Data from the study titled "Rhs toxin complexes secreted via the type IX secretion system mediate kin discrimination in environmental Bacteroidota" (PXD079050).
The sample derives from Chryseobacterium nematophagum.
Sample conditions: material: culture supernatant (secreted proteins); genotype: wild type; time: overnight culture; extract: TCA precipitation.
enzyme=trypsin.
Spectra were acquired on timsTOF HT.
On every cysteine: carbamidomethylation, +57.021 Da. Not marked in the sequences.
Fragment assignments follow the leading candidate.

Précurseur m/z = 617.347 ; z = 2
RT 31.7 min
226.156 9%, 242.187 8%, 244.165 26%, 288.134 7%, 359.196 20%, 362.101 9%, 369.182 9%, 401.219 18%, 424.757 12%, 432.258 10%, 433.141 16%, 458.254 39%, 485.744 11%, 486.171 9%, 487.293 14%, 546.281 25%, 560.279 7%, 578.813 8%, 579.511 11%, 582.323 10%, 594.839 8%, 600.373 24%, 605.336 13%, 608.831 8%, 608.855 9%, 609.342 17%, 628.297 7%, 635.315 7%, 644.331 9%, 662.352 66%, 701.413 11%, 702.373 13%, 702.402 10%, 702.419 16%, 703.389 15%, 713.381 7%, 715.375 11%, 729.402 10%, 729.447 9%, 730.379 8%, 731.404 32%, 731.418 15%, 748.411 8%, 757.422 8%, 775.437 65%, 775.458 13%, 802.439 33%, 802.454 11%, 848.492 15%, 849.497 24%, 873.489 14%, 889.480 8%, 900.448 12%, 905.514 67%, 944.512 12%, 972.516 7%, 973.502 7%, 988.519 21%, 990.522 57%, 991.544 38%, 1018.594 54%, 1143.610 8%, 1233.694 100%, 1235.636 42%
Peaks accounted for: 226.16 y2-18 | 244.17 y2 | 359.20 y3 | 369.18 b4-17 | 487.29 y4 | 600.37 y5 | 608.83 prec-17^2 | 701.41 y6 | 729.40 b7-18 | 730.38 b7-17 | 848.49 y7 | 905.51 y8 | 972.52 b9-18 | 973.50 b9-17 | 990.52 b9 | 1018.59 y9 | 1233.69 prec
Best candidate: TNLGFTIKDPK - confident, 99%
Modified residues: none | Elemental formula: C56H92N14O17 | Calculated mass: 1232.6765 Da | Matched intensity: 36% | Bond coverage: 8 of 10 | Observed mass: 1232.679 Da